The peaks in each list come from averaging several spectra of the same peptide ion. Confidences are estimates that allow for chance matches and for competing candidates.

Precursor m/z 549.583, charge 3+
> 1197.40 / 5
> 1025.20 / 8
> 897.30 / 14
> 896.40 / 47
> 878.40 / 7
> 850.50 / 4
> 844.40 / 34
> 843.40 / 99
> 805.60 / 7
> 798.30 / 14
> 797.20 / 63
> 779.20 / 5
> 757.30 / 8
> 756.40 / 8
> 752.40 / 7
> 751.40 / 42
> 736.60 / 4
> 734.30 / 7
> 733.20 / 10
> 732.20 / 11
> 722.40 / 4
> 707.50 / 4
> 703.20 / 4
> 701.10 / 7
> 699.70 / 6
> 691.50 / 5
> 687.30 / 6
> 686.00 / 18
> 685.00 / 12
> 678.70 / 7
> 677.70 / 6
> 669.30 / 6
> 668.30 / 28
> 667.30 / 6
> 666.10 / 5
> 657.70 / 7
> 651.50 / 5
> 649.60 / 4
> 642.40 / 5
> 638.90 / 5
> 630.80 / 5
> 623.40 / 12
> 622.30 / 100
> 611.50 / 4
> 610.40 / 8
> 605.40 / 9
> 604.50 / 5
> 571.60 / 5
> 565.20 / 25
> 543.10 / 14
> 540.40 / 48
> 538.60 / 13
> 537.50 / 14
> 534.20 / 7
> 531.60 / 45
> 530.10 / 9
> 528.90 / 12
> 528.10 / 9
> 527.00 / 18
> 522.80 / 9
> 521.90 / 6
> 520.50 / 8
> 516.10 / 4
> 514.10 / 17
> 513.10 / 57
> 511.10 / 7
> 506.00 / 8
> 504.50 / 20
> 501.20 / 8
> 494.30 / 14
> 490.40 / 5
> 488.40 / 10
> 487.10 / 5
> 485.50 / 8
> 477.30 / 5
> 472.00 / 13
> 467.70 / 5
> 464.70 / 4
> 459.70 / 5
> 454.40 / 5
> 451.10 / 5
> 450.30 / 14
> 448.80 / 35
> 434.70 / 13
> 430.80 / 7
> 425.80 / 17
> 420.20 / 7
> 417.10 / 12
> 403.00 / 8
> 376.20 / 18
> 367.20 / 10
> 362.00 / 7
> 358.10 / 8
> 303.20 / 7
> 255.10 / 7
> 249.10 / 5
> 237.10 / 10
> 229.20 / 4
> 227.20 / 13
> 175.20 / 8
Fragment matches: [(175.20, "y(1) +R"), (303.20, "y(2) +Q"), (450.30, "y(3) +F"), (565.20, "y(4) +D"), (622.30, "y(5) +G"), (751.40, "y(6) +E"), (376.20, "y(6)^2"), (850.50, "y(7) +V"), (425.80, "y(7)^2"), (490.40, "y(8)^2 +E"), (686.00, "y(11)^2 +DFE"), (668.30, "b(5)"), (797.20, "b(6) +E"), (896.40, "b(7) +V"), (448.80, "b(7)^2"), (513.10, "b(8)^2 +E"), (1197.40, "b(10) +GD"), (367.20, "y(6)-18^2"), (878.40, "b(7)-18"), (249.10, "a(2)"), (451.10, "y(3) M+1"), (623.40, "y(5) M+1"), (669.30, "b(5) M+1"), (752.40, "y(6) M+1"), (798.30, "b(6) M+1"), (897.30, "b(7) M+1")]
ID: YLDFEEVEGDFQR (prob. 0.99)
Chemical formula: C74H103N17O26
Theoretical neutral mass: 1645.7260 Da
Share of listed intensity explained: 42%
Bonds covered: 9 of 12
Organism: Schizosaccharomyces pombe
Order not fixed by the main ion series: Y1-L2, D3-E5

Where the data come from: Taxon: Schizosaccharomyces pombe. MS2 fragmentation method: CID. Expect fragment mass errors of up to 0.5 m/z.